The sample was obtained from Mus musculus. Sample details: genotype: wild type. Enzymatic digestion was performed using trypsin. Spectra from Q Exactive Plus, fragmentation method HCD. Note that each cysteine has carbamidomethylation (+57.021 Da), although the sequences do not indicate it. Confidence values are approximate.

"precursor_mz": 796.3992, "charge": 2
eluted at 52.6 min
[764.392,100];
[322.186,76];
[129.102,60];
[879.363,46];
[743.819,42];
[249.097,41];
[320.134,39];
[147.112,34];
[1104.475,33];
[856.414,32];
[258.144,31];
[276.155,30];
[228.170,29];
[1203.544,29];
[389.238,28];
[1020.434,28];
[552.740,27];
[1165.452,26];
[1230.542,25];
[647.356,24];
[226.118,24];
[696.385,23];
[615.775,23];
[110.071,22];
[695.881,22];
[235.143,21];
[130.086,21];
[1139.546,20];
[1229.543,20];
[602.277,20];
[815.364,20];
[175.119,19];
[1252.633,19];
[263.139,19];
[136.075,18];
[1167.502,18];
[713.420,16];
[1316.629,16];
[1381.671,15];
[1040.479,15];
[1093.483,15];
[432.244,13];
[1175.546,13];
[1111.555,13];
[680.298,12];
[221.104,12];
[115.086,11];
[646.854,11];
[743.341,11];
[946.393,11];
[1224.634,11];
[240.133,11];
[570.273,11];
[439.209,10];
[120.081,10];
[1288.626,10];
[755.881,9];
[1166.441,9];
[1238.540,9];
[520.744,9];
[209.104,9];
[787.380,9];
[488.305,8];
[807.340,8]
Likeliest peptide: RYGPM(+15.99)EEPQVIEK, strong
Formula: C69H110N18O23S
Error: +7.9 ppm
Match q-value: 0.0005
Protein match: Phospholipid hydroperoxide glutathione peroxidase GPX4 (Gpx4, O70325)
Location: 179-191
Observed mass: 1590.784 Da
Residues the ladder does not order: R1-E7, P8-Q9
Identified fragments:
147.112,y1
276.155,y2
389.238,y3
488.305,y4
713.420,y6
879.363,b7
1104.475,b9
552.740,b9^2+
1203.544,b10
602.277,b10^2+
1316.629,b11
129.102,y1-H2O
130.086,y1-NH3
258.144,y2-H2O
696.385,y6-NH3
815.364,b7-CH4SO
1040.479,b9-CH4SO
1139.546,b10-CH4SO
1252.633,b11-CH4SO
1381.671,b12-CH4SO
1175.546,a10
1288.626,a11
764.392,precursor-CH4SO^2+
787.380,precursor-H2O^2+
136.075,Imm-Y